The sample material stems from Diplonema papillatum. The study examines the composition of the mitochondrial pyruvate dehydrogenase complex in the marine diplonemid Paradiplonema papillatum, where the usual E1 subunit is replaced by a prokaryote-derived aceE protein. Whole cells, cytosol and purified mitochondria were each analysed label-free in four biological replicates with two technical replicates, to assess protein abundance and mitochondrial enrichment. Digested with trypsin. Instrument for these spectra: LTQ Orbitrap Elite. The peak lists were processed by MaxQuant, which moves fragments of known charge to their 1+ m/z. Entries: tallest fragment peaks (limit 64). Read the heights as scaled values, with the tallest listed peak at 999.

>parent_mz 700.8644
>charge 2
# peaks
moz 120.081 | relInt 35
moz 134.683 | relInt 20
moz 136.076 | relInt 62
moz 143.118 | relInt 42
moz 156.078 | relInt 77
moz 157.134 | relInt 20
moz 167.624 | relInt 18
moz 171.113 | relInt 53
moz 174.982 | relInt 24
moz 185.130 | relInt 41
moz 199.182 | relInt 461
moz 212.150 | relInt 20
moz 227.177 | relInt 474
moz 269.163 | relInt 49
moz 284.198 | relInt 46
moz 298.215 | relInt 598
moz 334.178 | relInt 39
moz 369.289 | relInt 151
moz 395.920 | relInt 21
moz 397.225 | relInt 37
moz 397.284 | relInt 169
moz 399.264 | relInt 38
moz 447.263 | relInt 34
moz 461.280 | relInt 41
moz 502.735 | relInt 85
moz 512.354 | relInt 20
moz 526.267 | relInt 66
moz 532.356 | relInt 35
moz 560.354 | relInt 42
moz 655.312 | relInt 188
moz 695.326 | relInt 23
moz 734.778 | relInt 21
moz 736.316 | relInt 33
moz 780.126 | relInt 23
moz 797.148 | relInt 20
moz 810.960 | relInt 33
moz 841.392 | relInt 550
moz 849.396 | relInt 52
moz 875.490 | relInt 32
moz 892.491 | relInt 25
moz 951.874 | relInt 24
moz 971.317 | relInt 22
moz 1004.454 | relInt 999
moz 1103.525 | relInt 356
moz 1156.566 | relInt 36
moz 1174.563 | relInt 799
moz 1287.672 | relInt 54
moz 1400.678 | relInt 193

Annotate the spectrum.
y1 +H (156.078); y2 +L (269.163); y3 +Q (397.225); y4 +E (526.267); y5 +E (655.312); y6 +W (841.392); y7 +Y (1004.454); y7^2 (502.735); y8 +V (1103.525); y9 +A (1174.563); b2 +LL (227.177); b3 +A (298.215); b4 +V (397.284); b5 +Y (560.354); a2 (199.182); a4 (369.289); a5 (532.356); int. AV-CO (143.118); int. LA-CO (157.134); int. AV (171.113); int. LA (185.130); int. LAV (284.198); int. AVY (334.178); int. LAVY (447.263); Imm-Y (136.076)

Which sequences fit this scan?
#1 LLAVYWEEQLH (confidence 0.99)

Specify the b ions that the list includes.
b2, b3, b4 and b5.